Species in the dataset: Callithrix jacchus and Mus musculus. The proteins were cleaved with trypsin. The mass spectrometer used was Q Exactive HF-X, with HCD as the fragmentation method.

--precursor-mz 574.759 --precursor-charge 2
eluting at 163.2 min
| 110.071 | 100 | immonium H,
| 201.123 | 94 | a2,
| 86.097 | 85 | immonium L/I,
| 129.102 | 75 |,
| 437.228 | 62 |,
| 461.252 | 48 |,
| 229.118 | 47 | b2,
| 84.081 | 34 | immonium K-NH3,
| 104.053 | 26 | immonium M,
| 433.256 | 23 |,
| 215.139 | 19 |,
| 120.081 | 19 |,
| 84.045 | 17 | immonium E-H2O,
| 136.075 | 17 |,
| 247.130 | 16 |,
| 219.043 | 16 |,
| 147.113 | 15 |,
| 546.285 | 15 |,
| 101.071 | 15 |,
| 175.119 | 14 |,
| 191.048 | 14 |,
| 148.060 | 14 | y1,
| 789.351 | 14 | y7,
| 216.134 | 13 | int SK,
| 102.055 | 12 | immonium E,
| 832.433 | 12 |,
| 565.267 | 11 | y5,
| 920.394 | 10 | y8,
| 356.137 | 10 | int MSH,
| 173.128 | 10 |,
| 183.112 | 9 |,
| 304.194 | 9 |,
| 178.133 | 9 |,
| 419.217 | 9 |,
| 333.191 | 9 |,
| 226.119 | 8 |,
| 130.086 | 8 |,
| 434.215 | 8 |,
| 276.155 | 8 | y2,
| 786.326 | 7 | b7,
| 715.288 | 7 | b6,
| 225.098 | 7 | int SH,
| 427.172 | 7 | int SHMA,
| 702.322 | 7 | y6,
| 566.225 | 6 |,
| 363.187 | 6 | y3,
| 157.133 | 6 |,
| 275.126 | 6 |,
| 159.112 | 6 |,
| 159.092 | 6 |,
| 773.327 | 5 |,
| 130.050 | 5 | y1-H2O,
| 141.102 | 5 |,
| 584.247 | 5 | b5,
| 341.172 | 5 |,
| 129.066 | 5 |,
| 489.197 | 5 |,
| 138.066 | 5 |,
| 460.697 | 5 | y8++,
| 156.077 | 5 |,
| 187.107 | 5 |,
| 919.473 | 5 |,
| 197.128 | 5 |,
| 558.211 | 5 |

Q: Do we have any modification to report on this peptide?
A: No, there is none to report.

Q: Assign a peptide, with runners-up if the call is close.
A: {"DLMSHMASKE": "secure"}

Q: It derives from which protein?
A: Glyceraldehyde-3-phosphate dehydrogenase (GAPDH, F7EMI9, Callithrix jacchus), residues 326 to 335; it is shared, with other genes numbering 5.

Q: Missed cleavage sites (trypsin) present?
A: Missed cleavages: 1; C-terminal to K9.